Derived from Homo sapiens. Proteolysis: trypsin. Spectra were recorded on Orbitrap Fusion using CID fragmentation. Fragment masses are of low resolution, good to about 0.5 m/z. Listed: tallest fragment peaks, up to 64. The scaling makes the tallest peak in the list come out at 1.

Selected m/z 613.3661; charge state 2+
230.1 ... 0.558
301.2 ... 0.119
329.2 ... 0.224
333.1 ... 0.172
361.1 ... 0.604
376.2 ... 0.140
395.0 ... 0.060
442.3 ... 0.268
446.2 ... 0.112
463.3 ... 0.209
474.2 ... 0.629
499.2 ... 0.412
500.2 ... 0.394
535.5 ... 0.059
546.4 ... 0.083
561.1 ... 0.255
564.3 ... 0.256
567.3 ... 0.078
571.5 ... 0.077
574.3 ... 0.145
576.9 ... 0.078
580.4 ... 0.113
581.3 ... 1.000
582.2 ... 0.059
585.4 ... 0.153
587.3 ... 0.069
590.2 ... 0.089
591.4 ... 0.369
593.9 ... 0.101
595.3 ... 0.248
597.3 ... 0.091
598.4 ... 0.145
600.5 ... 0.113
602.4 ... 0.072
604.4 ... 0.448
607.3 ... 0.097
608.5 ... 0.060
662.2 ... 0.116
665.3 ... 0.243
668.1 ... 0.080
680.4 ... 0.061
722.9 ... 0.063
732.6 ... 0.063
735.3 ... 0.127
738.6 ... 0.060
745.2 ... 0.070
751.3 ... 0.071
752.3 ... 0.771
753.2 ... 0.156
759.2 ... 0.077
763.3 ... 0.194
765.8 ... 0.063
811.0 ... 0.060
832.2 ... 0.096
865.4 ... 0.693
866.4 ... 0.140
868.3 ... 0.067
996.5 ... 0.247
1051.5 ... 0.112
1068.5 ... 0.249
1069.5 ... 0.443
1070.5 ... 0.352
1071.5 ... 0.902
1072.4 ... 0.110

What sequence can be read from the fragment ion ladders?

The precursor ion (m/z 613.3661, charge 2+) has a neutral mass of 1224.718 Da.

Beginning at water plus a proton (19.018), read the y ions from the C-terminus:
y1 376.2: +357.2 = K(+229.16)
y2 463.3: +87.1 = S
y3 564.3: +101.0 = T
y4 665.3: +101.0 = T
y5 752.3: +87.0 = S
y6 865.4: +113.1 = L/I
From the end of the y ladder to the whole peptide (MH+): 360.3 = M with the terminal +229.16

b series, N-terminal residue first, counted from a proton (1.007):
b1 361.1: +360.1 = M with the terminal +229.16
b2 474.2: +113.1 = L/I
b3 561.1: +86.9 = S
b4 662.2: +101.1 = T
b5 763.3: +101.1 = T
From the last b ion up to MH+ less water: 444.4 = maybe K(+229.16) + S; order not shown

Record: peptide (+229.16)-MISTTSK(+229.16), matched; mass 1224.715 Da, calculated. Note that the steps do not separate L from I.

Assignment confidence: 99%
Matched peaks: [(376.2, "y1 +K(+229.16)"), (463.3, "y2 +S"), (564.3, "y3 +T"), (665.3, "y4 +T"), (752.3, "y5 +S"), (865.4, "y6 +I"), (361.1, "b1 +(+229.16)-M"), (474.2, "b2 +I"), (561.1, "b3 +S"), (662.2, "b4 +T"), (763.3, "b5 +T"), (745.2, "b5-18"), (333.1, "a1"), (446.2, "a2 or y2-17"), (604.4, "prec-18(2+)"), (753.2, "y5 iso1"), (866.4, "y6 iso1")]